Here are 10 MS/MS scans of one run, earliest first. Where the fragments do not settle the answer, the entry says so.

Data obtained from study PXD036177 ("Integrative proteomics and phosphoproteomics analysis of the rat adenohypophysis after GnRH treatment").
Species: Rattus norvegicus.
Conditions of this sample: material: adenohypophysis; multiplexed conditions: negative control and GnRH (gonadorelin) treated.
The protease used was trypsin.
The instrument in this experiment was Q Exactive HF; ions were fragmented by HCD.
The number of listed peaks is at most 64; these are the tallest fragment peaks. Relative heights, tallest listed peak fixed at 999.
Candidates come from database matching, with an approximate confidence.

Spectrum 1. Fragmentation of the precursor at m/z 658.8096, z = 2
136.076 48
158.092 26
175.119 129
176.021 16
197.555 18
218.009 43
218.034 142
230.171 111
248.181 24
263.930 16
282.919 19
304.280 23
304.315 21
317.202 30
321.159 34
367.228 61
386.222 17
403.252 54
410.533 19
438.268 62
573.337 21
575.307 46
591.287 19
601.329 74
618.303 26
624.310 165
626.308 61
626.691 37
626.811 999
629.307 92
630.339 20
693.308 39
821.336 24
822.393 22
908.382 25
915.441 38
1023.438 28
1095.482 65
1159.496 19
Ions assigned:
imm(Y): 136.076
y1-NH3: 158.092
y1: 175.119
whole tag: 230.171
b1: 317.202
y2-NH3: 321.159
a2: 403.252
y6: 624.310
p-CH4SO++: 626.811
b4-CH4SO: 629.307
b4: 693.308
b8-CH4SO: 915.441
Likeliest peptide: (+229.16)-SNM(+15.99)DGSAAYR
Assignment confidence: 0.90
PTMs: a TMT 6/10/11-plex tag on the N-terminus and oxidation on M3
Calculated monoisotopic mass: 1315.6030 Da
Share of listed intensity explained: 65%
Backbone bonds with an ion: 3 of 9
Organism: Rattus norvegicus
Stretches of unproven order: N2-D4, G5-Y9

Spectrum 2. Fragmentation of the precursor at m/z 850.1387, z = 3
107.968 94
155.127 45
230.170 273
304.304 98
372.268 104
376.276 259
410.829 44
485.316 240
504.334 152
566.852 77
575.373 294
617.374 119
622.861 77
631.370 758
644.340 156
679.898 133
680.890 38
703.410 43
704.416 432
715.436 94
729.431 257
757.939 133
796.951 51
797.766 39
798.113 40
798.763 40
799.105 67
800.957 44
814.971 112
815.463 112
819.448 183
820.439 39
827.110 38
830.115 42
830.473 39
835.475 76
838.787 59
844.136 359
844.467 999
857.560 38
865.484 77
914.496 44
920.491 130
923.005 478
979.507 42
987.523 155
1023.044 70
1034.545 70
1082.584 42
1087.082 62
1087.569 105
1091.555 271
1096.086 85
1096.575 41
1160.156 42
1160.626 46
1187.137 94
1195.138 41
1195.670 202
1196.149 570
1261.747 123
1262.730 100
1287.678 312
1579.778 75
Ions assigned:
whole tag: 230.170
b2++: 372.268
y1: 376.276
b4++: 485.316
y2: 504.334
b5++: 566.852
y3: 575.373
b6-NH3++: 622.861
b6++: 631.370
y10++: 644.340
b7++: 679.898
y4: 704.416
b8++: 729.431
b9++: 757.939
b10++: 814.971
y5: 819.448
p-H2O+++: 844.136
p-NH3+++: 844.467
b11++: 865.484
b12-NH3++: 914.496
y6: 920.491
b12++: 923.005
b13++: 987.523
b14++: 1023.044
y7: 1034.545
b15++: 1087.082
y8: 1091.555
b6: 1261.747
y10: 1287.678
y12: 1579.778
Likeliest peptide: (+229.16)-RK(+229.16)PEYEPVGNTDEAQK(+229.16)
Assignment confidence: 0.99
PTMs: a TMT 6/10/11-plex tag on the N-terminus, a TMT 6/10/11-plex tag on K2 and a TMT 6/10/11-plex tag on K16
Calculated monoisotopic mass: 2547.3902 Da
Share of listed intensity explained: 72%
Backbone bonds with an ion: 13 of 15
Stretches of unproven order: R1-K2, P3-E4

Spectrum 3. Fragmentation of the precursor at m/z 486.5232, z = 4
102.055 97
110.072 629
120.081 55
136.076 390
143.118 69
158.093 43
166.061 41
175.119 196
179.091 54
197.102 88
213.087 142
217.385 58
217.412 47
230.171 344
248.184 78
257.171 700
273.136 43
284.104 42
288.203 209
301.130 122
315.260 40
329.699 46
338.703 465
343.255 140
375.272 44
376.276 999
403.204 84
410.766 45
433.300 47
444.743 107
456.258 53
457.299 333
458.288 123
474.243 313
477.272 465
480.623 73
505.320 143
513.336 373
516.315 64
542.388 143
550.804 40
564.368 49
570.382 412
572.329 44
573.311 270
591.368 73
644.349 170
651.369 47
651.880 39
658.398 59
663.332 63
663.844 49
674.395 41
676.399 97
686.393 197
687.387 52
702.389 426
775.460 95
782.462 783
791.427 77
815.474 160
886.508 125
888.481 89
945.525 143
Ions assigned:
imm(E): 102.055
imm(H): 110.072
whole tag: 230.171
a1: 315.260
b1: 343.255
y1: 376.276
b5++: 410.766
y2: 505.320
Likeliest peptide: (+229.16)-IVHLQETC(+57.02)DLEK(+229.16)
Assignment confidence: 0.90
PTMs: a TMT 6/10/11-plex tag on the N-terminus, carbamidomethylation on C8 and a TMT 6/10/11-plex tag on K12
Calculated monoisotopic mass: 1942.0599 Da
Share of listed intensity explained: 22%
Backbone bonds with an ion: 4 of 11
Organism: Rattus norvegicus
Stretches of unproven order: V2-Q5, E6-L10
Probably co-isolated: (+229.16)-LNLPDYHK(+229.16) (3+, m/z 486.62): b2 457.299, y2 513.336, b3 570.382, y3 676.399, b5 782.462, y4 791.427, y5 888.481, b6 945.525

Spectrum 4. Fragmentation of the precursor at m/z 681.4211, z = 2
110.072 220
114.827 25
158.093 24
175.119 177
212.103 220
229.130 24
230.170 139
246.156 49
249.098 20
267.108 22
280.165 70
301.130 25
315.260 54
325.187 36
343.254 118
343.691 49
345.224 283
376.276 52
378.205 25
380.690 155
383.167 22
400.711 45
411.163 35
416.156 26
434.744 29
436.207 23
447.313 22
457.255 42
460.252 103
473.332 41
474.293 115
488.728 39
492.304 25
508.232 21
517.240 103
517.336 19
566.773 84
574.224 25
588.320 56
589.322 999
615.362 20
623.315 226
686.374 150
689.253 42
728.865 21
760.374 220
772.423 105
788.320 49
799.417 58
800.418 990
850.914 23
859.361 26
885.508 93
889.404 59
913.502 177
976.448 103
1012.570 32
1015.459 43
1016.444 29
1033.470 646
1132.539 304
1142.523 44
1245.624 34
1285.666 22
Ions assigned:
imm(H): 110.072
whole tag: 230.170
y1: 376.276
y2: 473.332
b2-H2O: 474.293
b2: 492.304
Likeliest peptide: (+229.16)-YVHLFPK(+229.16)
Assignment confidence: 0.50
Lower-ranked matches: (+229.16)-IMREK(+229.16)AR [0.10]
The fragments do not clearly separate these candidates.
Probably co-isolated: (+229.16)-IMDPNIVGSEHYDVAR (3+, m/z 682.35): y1 175.119, y2 246.156, y3 345.224, y4 460.252, b3 589.322, y5 623.315, b4 686.374, y6 760.374, b5 800.418, b6 913.502, y8 976.448, b7 1012.570, y9 1033.470, y10 1132.539, y11 1245.624, b10 1285.666

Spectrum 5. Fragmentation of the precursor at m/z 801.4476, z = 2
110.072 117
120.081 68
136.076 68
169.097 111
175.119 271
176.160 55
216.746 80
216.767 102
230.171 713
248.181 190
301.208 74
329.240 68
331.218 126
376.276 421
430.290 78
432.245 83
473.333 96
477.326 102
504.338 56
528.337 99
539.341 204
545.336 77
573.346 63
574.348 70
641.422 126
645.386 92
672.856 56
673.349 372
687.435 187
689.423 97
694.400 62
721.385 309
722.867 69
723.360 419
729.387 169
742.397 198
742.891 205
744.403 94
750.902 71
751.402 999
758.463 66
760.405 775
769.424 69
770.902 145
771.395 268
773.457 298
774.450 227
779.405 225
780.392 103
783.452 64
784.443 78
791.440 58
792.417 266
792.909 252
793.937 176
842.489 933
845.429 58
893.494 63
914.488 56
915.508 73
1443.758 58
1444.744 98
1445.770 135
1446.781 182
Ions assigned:
y1: 175.119
whole tag: 230.171
b1: 331.218
b2: 430.290
b4: 645.386
b5-H2O: 742.397
b5: 760.405
y7: 842.489
b7: 914.488
Likeliest peptide: (+229.16)-TVTNDPGIITWR
Assignment confidence: 0.99
PTMs: a TMT 6/10/11-plex tag on the N-terminus
Calculated monoisotopic mass: 1600.8776 Da
Share of listed intensity explained: 28%
Backbone bonds with an ion: 6 of 11
Organism: Rattus norvegicus
Stretches of unproven order: T3-N4, P6-G7, I8-W11

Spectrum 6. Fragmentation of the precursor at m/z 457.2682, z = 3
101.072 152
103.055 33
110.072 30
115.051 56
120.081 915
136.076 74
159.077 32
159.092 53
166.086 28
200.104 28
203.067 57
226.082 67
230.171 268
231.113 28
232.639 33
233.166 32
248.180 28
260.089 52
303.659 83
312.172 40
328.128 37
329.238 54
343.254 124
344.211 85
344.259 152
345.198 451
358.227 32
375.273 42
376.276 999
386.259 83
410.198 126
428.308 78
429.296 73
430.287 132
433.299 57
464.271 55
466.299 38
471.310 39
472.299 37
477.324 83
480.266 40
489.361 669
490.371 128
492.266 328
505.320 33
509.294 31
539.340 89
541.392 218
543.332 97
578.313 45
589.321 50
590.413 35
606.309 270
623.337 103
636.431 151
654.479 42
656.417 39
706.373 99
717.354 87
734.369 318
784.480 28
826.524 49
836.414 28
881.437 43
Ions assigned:
imm(Q): 101.072
imm(F): 120.081
whole tag: 230.171
b1: 345.198
y1: 376.276
a2: 464.271
y2: 489.361
b2: 492.266
a3: 578.313
b3: 606.309
y3: 636.431
a4: 706.373
b4: 734.369
b5: 881.437
Likeliest peptide: (+229.16)-DFNQFIK(+229.16)
Assignment confidence: 0.99
PTMs: a TMT 6/10/11-plex tag on the N-terminus and a TMT 6/10/11-plex tag on K7
Calculated monoisotopic mass: 1368.7807 Da
Share of listed intensity explained: 60%
Backbone bonds with an ion: 6 of 6
Stretches of unproven order: none

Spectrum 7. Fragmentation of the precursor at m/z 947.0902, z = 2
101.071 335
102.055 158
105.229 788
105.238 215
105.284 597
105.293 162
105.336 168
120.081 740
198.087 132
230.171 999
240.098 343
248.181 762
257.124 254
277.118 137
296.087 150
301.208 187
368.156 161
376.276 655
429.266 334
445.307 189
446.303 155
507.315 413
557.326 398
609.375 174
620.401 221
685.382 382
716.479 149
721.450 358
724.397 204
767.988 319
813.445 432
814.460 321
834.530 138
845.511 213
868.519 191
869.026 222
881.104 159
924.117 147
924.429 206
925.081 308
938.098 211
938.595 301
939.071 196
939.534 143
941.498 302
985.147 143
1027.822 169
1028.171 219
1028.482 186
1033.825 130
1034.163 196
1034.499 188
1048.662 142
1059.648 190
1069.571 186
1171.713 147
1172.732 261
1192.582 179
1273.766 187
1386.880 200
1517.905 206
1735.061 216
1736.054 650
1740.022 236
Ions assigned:
imm(E): 102.055
whole tag: 230.171
y1: 376.276
y2: 507.315
y3: 620.401
b2: 716.479
y4: 721.450
y9++: 767.988
y5: 834.530
b3: 845.511
p-H2O++: 938.098
p-H2O++ isotope: 938.595
y7: 1048.662
b5: 1059.648
b6: 1172.732
b7: 1273.766
b8: 1386.880
b9: 1517.905
Likeliest peptide: (+229.16)-EK(+229.16)ETLITIMK(+229.16)
Assignment confidence: 0.99
PTMs: a TMT 6/10/11-plex tag on the N-terminus, a TMT 6/10/11-plex tag on K2 and a TMT 6/10/11-plex tag on K10
Calculated monoisotopic mass: 1892.1625 Da
Share of listed intensity explained: 30%
Backbone bonds with an ion: 8 of 9
Organism: Rattus norvegicus
Stretches of unproven order: T4-L5

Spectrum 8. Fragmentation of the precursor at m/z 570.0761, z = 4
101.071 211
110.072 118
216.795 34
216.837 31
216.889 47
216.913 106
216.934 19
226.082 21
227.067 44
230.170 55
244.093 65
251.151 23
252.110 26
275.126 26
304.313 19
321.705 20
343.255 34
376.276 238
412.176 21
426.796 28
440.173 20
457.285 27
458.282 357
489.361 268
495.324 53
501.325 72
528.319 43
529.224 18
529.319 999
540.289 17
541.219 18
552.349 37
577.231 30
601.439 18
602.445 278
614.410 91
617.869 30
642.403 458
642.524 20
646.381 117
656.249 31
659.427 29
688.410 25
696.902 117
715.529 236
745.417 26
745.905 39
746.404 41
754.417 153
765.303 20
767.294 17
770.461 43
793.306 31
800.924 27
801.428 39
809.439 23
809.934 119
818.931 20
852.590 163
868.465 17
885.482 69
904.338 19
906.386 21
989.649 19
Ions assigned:
imm(Q): 101.071
imm(H): 110.072
whole tag: 230.170
int(QD): 244.093
int(HL): 251.151
int(NH): 252.110
int(HH): 275.126
b1: 343.255
y1: 376.276
y5++: 426.796
int(GMNH): 440.173
b2: 458.282
y2: 489.361
y6++: 495.324
a3: 501.325
b3: 529.319
y7++: 552.349
y3: 602.445
a4: 614.410
y8++: 617.869
b4: 642.403
y9++: 646.381
y10++: 696.902
y4: 715.529
y11-H2O++: 745.417
y11-NH3++: 745.905
y11-NH3++ isotope: 746.404
y11++: 754.417
b5: 770.461
y12-H2O++: 809.439
y12-NH3++: 809.934
y5: 852.590
b6-NH3: 868.465
b6: 885.482
y6: 989.649
Likeliest peptide: (+229.16)-LDALQDTGMNHHLLLK(+229.16)
Assignment confidence: 0.99
PTMs: a TMT 6/10/11-plex tag on the N-terminus and a TMT 6/10/11-plex tag on K16
Calculated monoisotopic mass: 2276.2717 Da
Share of listed intensity explained: 85%
Backbone bonds with an ion: 15 of 15
Organism: Rattus norvegicus
Stretches of unproven order: none

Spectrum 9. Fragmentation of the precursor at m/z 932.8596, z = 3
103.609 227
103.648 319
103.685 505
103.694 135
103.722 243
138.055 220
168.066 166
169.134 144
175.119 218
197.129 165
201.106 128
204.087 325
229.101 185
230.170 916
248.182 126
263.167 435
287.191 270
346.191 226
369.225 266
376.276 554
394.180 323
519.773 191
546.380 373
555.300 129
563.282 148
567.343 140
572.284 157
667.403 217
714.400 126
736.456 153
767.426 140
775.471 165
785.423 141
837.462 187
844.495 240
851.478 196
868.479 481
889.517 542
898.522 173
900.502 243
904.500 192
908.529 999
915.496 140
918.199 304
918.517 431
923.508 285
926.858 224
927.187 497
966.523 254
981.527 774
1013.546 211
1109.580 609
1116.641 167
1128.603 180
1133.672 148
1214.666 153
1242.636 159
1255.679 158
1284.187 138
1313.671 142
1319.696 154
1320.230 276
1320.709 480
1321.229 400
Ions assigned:
y1: 175.119
whole tag: 230.170
y4++: 263.167
b1: 287.191
y3: 369.225
y10++: 567.343
b6: 767.426
y25+++: 837.462
y16++: 844.495
y18++: 908.529
p-H2O+++: 926.858
p-NH3+++: 927.187
b8: 981.527
b10: 1109.580
y10-NH3: 1116.641
y10: 1133.672
b23++: 1214.666
y25++: 1255.679
Likeliest peptide: (+229.16)-GPGPTQVDGAPVVTGTPVGILERPPR
Assignment confidence: 0.90
PTMs: a TMT 6/10/11-plex tag on the N-terminus
Calculated monoisotopic mass: 2795.5497 Da
Share of listed intensity explained: 37%
Backbone bonds with an ion: 8 of 25
Organism: Rattus norvegicus
Stretches of unproven order: P2-Q6, V7-D8, G9-A10, P11-T16, P17-E22

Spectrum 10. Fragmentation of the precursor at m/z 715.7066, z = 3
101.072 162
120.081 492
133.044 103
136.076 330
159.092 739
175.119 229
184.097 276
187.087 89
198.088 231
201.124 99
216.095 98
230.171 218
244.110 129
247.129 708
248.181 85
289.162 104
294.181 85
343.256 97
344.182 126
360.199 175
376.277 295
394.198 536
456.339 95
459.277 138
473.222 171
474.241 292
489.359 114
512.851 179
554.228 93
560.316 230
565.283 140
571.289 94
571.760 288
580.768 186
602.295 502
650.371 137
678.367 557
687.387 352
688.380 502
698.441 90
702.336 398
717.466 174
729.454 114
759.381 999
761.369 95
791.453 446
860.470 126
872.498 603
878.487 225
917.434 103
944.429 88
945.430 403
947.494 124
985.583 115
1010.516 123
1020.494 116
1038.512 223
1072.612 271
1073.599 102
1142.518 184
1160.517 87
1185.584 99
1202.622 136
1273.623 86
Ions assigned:
imm(Q): 101.072
imm(W): 159.092
y1: 175.119
whole tag: 230.171
y2: 289.162
y3: 360.199
b2: 474.241
y5: 560.316
b3: 571.289
y6: 688.380
b4: 702.336
y8: 872.498
a6: 917.434
b6: 945.430
y9: 985.583
y10: 1072.612
b8-H2O: 1142.518
b8: 1160.517
b9: 1273.623
Likeliest peptide: (+229.16)-EDPMGWQSLLAQTVANR
Assignment confidence: 0.99
PTMs: a TMT 6/10/11-plex tag on the N-terminus
Calculated monoisotopic mass: 2144.0887 Da
Share of listed intensity explained: 33%
Backbone bonds with an ion: 12 of 16
Organism: Rattus norvegicus
Stretches of unproven order: E1-D2, G5-W6, L10-A11, T13-V14